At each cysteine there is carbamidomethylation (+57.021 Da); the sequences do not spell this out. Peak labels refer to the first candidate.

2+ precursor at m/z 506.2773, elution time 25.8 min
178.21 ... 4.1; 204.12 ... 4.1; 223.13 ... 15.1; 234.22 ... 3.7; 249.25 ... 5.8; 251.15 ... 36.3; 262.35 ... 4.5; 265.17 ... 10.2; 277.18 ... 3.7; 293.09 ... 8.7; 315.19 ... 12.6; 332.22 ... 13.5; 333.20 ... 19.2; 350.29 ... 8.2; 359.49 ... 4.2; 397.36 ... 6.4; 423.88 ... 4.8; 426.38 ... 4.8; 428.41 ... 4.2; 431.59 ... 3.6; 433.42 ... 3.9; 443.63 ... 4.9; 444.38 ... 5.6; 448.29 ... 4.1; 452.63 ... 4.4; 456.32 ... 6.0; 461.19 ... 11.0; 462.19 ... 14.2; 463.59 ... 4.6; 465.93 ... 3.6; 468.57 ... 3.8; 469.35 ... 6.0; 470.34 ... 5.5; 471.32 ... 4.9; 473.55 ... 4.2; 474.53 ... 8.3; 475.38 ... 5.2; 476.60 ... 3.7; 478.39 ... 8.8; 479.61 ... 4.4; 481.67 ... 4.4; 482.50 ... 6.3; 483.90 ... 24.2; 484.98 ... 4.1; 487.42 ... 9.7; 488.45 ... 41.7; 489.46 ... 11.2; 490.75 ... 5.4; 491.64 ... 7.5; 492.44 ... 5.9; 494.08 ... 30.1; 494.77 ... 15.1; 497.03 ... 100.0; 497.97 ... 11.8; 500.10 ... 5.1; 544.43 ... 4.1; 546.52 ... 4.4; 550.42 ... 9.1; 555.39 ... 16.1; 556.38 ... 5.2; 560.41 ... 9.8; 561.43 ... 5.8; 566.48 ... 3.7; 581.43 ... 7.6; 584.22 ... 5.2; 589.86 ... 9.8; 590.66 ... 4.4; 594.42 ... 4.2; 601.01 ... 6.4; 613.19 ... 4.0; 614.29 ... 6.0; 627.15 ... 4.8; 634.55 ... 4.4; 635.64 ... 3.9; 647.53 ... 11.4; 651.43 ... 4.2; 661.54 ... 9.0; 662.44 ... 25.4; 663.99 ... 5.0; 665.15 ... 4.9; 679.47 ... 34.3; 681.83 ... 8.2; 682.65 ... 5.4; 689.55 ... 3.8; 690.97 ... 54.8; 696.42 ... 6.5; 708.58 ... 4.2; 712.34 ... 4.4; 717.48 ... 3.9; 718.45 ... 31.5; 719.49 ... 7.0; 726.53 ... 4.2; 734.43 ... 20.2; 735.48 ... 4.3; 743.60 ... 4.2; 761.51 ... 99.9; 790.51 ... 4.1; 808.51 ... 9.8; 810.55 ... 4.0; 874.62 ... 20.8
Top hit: not identified
Observed mass: 1010.540 Da

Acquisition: Sample organism: Staphylococcus aureus subsp. aureus str. Newman. The peptides come from proteins digested with trypsin. Method used for fragmentation: CID. Low-resolution MS/MS; allow 0.5 m/z on fragment masses.